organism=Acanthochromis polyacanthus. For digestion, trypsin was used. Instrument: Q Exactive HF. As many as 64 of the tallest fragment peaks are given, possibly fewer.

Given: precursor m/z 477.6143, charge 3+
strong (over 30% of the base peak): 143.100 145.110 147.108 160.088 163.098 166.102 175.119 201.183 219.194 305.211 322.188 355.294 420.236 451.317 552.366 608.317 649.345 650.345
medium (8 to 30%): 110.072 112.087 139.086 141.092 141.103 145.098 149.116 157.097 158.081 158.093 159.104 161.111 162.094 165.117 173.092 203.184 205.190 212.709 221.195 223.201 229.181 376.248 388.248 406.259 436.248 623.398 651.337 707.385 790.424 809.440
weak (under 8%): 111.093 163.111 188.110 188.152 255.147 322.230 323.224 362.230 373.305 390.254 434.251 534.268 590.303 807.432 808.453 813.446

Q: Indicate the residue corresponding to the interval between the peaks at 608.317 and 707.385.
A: gap=99.068; residue=valine (V); residue mass=99.068

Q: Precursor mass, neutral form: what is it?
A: 1429.821 Da; that is (m/z − 1.00728) times 3.

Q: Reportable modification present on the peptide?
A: Yes. On the peptide: an iTRAQ 8-plex tag on the N-terminus and an iTRAQ 8-plex tag on K8.

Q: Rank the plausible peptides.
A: (+304.21)-TSDVTATK(+304.21), confident

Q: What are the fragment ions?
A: 608.317 is b3; 451.317 is y1; 552.366 is y2; 305.211 is intact tag; 406.259 is b1; 707.385 is b4; 623.398 is y3; 790.424 is b5-18; 590.303 is b3-18

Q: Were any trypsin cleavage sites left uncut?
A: Zero.

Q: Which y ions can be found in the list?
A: y1, y2 and y3.

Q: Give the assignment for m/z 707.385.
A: The signal at m/z 707.385 is annotated b4: the first 4 residues (TSDV), charge 1+.